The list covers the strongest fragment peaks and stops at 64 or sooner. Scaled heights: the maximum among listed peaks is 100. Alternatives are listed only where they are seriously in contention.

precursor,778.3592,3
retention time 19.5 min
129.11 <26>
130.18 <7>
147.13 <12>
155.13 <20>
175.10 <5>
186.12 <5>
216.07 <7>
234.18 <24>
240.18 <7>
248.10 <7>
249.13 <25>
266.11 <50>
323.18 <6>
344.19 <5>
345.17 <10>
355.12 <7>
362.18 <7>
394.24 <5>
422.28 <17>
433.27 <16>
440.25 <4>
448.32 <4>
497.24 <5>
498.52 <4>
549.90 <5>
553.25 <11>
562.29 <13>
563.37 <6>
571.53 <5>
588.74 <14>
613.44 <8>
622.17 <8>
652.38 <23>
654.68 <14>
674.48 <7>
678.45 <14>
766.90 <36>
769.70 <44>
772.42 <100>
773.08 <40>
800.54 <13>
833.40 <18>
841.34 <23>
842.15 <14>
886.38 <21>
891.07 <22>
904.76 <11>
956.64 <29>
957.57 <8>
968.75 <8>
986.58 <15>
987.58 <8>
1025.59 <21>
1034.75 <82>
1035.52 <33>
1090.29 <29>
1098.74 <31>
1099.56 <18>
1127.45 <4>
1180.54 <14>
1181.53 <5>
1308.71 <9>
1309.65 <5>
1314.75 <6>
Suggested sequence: HQGVMVGMGQKD(-h2o)SYVGDEAQSK (0.55) or HQGVMVGMGQKDS(-h2o)YVGDEAQSK (0.25) or another sequence or form (0.20)
The doubt is over which residue is modified.
Peak assignments, taking the likeliest candidate:
129.11 <26> [y1-H2O]
130.18 <7> [unknown]
147.13 <12> [y1]
155.13 <20> [unknown]
175.10 <5> [unknown]
186.12 <5> [unknown]
216.07 <7> [y2-H2O]
234.18 <24> [y2]
240.18 <7> [unknown]
248.10 <7> [b2-H2O]
249.13 <25> [b2-NH3]
266.11 <50> [b2]
323.18 <6> [b3]
344.19 <5> [y3-H2O]
345.17 <10> [y3-NH3]
355.12 <7> [b7^2]
362.18 <7> [y3]
394.24 <5> [a4]
422.28 <17> [b4]
433.27 <16> [y4]
440.25 <4> [unknown]
448.32 <4> [unknown]
497.24 <5> [unknown]
498.52 <4> [unknown]
549.90 <5> [unknown]
553.25 <11> [b5]
562.29 <13> [y5]
563.37 <6> [y5 iso1]
571.53 <5> [unknown]
588.74 <14> [unknown]
613.44 <8> [unknown]
622.17 <8> [unknown]
652.38 <23> [b6]
654.68 <14> [y12^2]
674.48 <7> [unknown]
678.45 <14> [unknown]
766.90 <36> [unknown]
769.70 <44> [unknown]
772.42 <100> [parent-H2O^3]
773.08 <40> [unknown]
800.54 <13> [b15^2]
833.40 <18> [y8]
841.34 <23> [y16^2]
842.15 <14> [unknown]
886.38 <21> [b17^2]
891.07 <22> [y17^2]
904.76 <11> [unknown]
956.64 <29> [y18^2]
957.57 <8> [unknown]
968.75 <8> [unknown]
986.58 <15> [b19^2]
987.58 <8> [unknown]
1025.59 <21> [b10]
1034.75 <82> [y20^2]
1035.52 <33> [unknown]
1090.29 <29> [unknown]
1098.74 <31> [y21^2]
1099.56 <18> [unknown]
1127.45 <4> [unknown]
1180.54 <14> [y11]
1181.53 <5> [y11 iso1]
1308.71 <9> [y12]
1309.65 <5> [y12 iso1]
1314.75 <6> [unknown]

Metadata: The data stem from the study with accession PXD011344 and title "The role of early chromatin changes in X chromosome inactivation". The sample is from Mus musculus. Experimental condition: strain: TX1072 female embryonic stem cell line or derived clone; material: embryonic stem cell nuclear extract; extract: anti-FLAG immunoprecipitation, on-bead digest. Digestion enzyme: trypsin. MS/MS on Orbitrap Fusion, fragmentation by HCD. Low-resolution MS/MS; allow 0.5 m/z on fragment masses.